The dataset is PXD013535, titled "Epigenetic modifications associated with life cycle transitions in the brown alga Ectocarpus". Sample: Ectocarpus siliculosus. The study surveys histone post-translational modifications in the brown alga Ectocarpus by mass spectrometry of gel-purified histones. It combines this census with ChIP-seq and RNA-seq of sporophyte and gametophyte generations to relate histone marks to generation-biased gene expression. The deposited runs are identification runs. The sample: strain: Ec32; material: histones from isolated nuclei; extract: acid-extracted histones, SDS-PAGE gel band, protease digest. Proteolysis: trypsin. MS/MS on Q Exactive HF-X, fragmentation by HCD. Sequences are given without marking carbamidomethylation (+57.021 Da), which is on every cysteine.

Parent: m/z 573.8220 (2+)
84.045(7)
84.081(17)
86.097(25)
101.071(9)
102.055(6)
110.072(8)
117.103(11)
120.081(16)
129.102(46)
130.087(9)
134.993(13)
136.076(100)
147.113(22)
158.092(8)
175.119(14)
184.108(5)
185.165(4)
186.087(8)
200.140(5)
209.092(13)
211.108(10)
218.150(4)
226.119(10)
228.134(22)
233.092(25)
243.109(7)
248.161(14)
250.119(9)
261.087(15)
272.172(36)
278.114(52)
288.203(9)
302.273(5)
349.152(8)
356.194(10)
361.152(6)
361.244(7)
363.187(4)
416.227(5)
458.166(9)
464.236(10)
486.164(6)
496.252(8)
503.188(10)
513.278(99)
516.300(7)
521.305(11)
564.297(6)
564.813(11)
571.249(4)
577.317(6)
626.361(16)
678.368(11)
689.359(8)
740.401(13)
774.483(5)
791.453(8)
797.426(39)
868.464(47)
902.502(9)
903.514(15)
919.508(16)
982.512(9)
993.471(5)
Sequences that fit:
  VQQITITSEK	very high
Molecular formula: C49H87N13O18 | Precursor mass error: +0.2 ppm | Intensity explained: 26% | Backbone bonds with an ion: 7 of 9 | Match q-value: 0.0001 | Protein: Heat shock protein 70 (Hsp, D7G5X8) | Species: Ectocarpus siliculosus | Measured neutral mass: 1145.629 Da | Residues the ladder does not order: V1-Q2, S8-E9
Fragment assignments: 84.05 is imm(E-18); 84.08 is imm(K-17); 86.10 is imm(L/I); 101.07 is imm(Q); 102.06 is imm(E); 129.10 is y1-18; 130.09 is y1-17; 147.11 is y1; 200.14 is a2; 211.11 is b2-17; 228.13 is b2; 356.19 is b3; 363.19 is y3; 464.24 is y4; 564.81 is precursor-18(2+); 577.32 is y5; 678.37 is y6; 791.45 is y7; 919.51 is y8; 982.51 is b9-18
Looks chimeric with: YNAGNIPSGPR, charge 2, m/z 573.29; its peaks: 175.12 is y1; 272.17 is y2; 278.11 is b2; 349.15 is b3; 416.23 is y4; 513.28 is y5; 626.36 is y6; 740.40 is y7; 797.43 is y8; 868.46 is y9